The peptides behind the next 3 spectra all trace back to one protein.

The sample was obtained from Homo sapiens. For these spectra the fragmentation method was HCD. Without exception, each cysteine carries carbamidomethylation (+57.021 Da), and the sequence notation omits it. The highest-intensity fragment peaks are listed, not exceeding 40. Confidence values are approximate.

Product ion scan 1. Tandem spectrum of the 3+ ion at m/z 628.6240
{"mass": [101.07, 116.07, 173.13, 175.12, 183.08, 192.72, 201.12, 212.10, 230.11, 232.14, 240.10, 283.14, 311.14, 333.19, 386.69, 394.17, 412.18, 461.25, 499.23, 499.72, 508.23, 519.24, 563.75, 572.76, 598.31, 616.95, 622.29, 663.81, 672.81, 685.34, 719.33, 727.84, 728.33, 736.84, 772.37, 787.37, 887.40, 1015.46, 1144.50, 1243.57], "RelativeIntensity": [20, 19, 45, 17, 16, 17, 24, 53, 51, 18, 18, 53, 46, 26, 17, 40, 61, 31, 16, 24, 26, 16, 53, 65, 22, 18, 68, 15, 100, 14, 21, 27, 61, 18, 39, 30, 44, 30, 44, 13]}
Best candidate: [-17.0265]-QAGATQTVEQDSSHQTGR, probability 99%
Peak annotations:
101.07  imm. Q
173.13  internal-TV-CO
175.12  y1
183.08  b2
201.12  internal-TV
212.10  a3
230.11  internal-TQ
232.14  y2
240.10  b3
283.14  a4
311.14  b4
333.19  y3
386.69  y7(2+)
394.17  b5-H2O
412.18  b5
461.25  y4
499.23  y9-H2O(2+)
499.72  y9-NH3(2+)
508.23  y9(2+)
563.75  y10-H2O(2+)
572.76  y10(2+)
598.31  y5
622.29  y11(2+)
663.81  y12-H2O(2+)
672.81  y12(2+)
685.34  y6
727.84  y13-H2O(2+)
728.33  y13-NH3(2+)
736.84  y13(2+)
772.37  y7
787.37  y14(2+)
887.40  y8
1015.46  y9
1144.50  y10
1243.57  y11

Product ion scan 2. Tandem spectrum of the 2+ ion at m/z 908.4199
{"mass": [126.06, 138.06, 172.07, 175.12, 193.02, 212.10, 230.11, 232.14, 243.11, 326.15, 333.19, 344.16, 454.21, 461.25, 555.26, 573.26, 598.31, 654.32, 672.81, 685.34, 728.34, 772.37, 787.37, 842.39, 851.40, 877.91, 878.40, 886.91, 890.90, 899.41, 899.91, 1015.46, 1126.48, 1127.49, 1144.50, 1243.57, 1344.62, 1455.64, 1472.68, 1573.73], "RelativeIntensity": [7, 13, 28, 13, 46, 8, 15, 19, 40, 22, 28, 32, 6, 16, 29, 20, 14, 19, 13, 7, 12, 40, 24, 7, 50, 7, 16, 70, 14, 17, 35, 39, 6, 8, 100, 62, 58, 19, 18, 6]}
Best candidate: [+43.0058]-AGATQTVEQDSSHQTGR, probability 99%
Peak annotations:
172.07  b2
175.12  y1
212.10  internal-TQ-H2O
230.11  internal-TQ
232.14  y2
243.11  b3
326.15  b4-H2O
333.19  y3
344.16  b4
454.21  b5-H2O
461.25  y4
555.26  b6-H2O
573.26  b6
598.31  y5
654.32  b7-H2O
672.81  y12(2+)
685.34  y6
728.34  y13-NH3(2+)
772.37  y7
787.37  y14(2+)
842.39  y16-H2O(2+)
851.40  y16(2+)
899.41  p-H2O(2+)
899.91  p-NH3(2+)
1015.46  y9
1126.48  y10-H2O
1127.49  y10-NH3
1144.50  y10
1243.57  y11
1344.62  y12
1455.64  y13-NH3
1472.68  y13
1573.73  y14

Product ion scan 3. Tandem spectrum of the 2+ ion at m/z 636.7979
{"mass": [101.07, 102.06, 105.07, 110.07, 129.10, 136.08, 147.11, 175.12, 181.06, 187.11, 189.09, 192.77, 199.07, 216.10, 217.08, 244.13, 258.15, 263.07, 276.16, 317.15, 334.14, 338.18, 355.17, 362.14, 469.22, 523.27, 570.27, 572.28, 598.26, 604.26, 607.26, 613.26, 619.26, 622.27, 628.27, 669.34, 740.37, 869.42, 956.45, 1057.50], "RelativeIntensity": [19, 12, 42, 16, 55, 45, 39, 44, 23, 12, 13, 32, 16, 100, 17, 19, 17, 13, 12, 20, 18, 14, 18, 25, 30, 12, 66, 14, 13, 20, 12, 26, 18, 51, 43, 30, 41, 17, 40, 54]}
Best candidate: SQTSQ[+0.9840]AVTGGHAQ, probability 99%
Peak annotations:
101.07  imm. Q
110.07  imm. H
189.09  internal-TS
199.07  b2-NH3
216.10  b2
217.08  internal-SQ[+0.9840]
258.15  internal-VTG
317.15  b3
355.17  y3
469.22  y5
570.27  y6
604.26  b6
669.34  y7
740.37  y8
869.42  y9
956.45  y10
1057.50  y11

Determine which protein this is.
Cornulin (CRNN, Q9UBG3).

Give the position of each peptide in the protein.
QAGATQTVEQDSSHQTGR (235-252), AGATQTVEQDSSHQTGR (236-252), SQTSQAVTGGHAQ (276-288).

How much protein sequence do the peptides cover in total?
The protein has 495 residues and they cover 31 of them (6%).